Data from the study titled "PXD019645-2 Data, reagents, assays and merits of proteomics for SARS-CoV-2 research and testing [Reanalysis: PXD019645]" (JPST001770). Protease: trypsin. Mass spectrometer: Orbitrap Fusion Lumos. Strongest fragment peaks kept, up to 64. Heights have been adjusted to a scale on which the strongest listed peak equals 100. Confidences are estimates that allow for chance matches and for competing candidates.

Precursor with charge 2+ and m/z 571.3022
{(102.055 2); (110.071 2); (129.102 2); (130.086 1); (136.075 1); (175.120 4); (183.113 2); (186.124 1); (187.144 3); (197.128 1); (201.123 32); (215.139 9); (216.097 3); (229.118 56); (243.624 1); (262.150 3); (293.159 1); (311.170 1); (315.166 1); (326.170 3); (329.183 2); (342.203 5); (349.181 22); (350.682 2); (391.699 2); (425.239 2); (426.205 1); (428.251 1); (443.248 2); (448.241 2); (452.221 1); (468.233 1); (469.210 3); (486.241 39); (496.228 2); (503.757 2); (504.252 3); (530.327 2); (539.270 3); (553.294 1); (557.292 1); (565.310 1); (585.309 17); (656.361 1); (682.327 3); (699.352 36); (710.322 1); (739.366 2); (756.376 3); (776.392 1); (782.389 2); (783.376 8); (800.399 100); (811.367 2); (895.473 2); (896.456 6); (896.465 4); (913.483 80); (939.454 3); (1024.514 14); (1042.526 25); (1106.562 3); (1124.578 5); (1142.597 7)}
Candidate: VEITNVHSSR
How sure: almost certain
Close rivals: none found
Modifications: none
Formula: C47H80N16O17
Mass error: +1.0 ppm
Cleavages seen: 9 of 9
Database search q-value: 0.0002
Measured neutral mass: 1140.590 Da
Fragment annotation:
y7	800.399
y8	913.483
b2	229.118
y4	486.241
y6	699.352
a2	201.123
y9	1042.526
y3	349.181
y5	585.309
y9-H2O	1024.514
int. IT	215.139
y7-NH3	783.376
y8-NH3	896.456
b3	342.203
y1	175.120
y2	262.150
y6-NH3	682.327
int. TN	216.097
y4-NH3	469.210
int. IT-CO	187.144
y8-H2O++	448.241
b4-H2O	425.239
y7-H2O	782.389
imm(E)	102.055
int. ITN	329.183
y8-H2O	895.473
imm(H)	110.071
b4	443.248
y7-H2O++	391.699
int. ITN-H2O	311.170
b5	557.292
b6	656.361
b7-NH3	776.392
int. IT-H2O	197.128
int. TNV	315.166
y4-H2O	468.233
int. TNVH	452.221
y5++	293.159
int. ITNV	428.251